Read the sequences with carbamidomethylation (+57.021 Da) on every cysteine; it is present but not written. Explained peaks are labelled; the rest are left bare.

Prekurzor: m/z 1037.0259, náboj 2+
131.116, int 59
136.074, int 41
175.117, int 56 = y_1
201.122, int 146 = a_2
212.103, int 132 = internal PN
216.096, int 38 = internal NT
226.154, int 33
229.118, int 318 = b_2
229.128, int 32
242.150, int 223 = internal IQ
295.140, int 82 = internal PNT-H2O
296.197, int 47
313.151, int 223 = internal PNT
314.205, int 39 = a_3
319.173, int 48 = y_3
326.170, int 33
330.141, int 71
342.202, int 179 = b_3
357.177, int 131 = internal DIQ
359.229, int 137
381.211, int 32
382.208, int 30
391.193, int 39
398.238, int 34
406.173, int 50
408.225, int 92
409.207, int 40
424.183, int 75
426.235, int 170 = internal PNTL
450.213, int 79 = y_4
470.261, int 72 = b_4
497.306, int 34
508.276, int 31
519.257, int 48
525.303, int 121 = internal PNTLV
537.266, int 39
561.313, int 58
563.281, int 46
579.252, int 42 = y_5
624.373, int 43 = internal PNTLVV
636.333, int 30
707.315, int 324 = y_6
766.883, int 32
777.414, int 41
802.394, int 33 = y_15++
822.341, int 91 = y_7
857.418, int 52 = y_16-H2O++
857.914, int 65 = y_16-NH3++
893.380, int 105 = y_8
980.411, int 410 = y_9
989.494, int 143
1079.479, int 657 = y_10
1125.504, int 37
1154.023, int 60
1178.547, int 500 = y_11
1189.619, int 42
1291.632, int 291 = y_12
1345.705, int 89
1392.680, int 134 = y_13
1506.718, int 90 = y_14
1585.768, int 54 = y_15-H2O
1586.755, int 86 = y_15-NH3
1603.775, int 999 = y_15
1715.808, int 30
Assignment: IDIQPNTLVVSADQEMSGR
Probability: 99%
Modified residues: none | Molecular formula: C86H145N25O32S | Calculated monoisotopic mass: 2072.0208 Da | Precursor error: +7.9 ppm | Share of listed intensity explained: 79% | Bonds covered: 16 of 18 | Protein's organism: Homo sapiens

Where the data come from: Biological source: Homo sapiens. Recorded for this sample: clinical group: histologically normal; time: adult; material: gallbladder; extract: basic reversed-phase peptide fractionation; method: basic reversed-phase fractionation, LTQ Orbitrap Elite; fraction: 10. Fragment ions were generated by HCD.